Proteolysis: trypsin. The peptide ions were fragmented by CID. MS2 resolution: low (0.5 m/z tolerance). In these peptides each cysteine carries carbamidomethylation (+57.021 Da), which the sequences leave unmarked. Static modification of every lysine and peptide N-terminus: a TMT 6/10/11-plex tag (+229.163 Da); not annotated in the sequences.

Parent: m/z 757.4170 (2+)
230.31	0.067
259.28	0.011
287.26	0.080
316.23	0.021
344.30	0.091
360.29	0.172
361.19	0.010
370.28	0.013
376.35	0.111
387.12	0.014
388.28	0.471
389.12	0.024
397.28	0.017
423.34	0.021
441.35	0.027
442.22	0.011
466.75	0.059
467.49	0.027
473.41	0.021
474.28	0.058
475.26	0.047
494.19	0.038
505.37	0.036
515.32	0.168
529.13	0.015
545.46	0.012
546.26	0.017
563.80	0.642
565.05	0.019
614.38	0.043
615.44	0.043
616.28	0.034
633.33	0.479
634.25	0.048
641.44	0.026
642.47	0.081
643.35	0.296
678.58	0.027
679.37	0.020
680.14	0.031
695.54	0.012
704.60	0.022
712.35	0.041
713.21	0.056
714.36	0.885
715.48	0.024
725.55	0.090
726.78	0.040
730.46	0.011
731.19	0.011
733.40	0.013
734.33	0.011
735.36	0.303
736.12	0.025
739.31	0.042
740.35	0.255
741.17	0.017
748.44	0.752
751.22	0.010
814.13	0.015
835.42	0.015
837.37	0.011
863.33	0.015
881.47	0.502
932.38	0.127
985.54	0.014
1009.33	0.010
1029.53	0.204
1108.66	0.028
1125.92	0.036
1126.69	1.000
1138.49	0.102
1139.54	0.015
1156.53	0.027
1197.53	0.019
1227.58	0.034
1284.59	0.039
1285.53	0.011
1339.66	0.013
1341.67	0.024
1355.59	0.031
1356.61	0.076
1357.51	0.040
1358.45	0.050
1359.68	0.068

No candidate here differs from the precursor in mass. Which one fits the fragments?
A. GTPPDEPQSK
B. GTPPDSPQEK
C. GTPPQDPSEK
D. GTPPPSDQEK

D, GTPPPSDQEK. Looking at matched b and y ions, we get 12 for A, 17 for B, 14 for C and 19 for D.

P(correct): 99%
Peak identities: 287.26 [b1]; 360.29 [a2]; 376.35 [y1]; 388.28 [b2]; 389.12 [b2 13C]; 466.75 [y6(2+)]; 505.37 [y2]; 515.32 [y7(2+)]; 563.80 [y8(2+)]; 614.38 [y9(2+)]; 615.44 [y3-H2O]; 633.33 [y3]; 634.25 [y3 13C]; 881.47 [b7]; 932.38 [y6]; 1029.53 [y7]; 1108.66 [y8-H2O]; 1126.69 [y8]; 1138.49 [b9]; 1139.54 [b9 13C]; 1227.58 [y9]